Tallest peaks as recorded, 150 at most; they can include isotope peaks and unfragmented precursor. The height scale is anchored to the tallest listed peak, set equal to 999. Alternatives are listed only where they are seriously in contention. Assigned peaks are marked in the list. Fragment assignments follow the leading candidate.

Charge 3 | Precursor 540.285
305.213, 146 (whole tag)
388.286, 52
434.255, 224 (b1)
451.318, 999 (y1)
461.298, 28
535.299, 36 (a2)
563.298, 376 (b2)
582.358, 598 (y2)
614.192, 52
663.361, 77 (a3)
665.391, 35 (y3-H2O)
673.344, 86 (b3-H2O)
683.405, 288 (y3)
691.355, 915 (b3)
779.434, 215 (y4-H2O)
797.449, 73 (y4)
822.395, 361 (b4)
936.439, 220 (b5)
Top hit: [+304.2071]-EEQMNTMK[+304.2071]
Reliability: 0.99
Next best: -
Mods: a TMTpro tag on the N-terminus and a TMTpro tag on K8; Elemental formula: C55[13C]14H117N13[15N]4O22S2; Calculated monoisotopic mass: 1617.8352 Da; Backbone bonds with an ion: 7 of 7; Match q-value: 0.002; Species: Homo sapiens

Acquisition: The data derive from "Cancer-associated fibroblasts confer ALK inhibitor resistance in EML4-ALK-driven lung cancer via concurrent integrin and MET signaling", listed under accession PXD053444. The sample originates from Homo sapiens. Experimental condition: run type: fraction series; extract: whole proteome (no phospho-enrichment); tmt channels: vehicle (DMSO) or ALK inhibitor (AL1), monoculture or coculture with fibroblasts, 4 replicates each; fraction: 10. The sample was digested using trypsin. Mass spectrometer used: Q Exactive.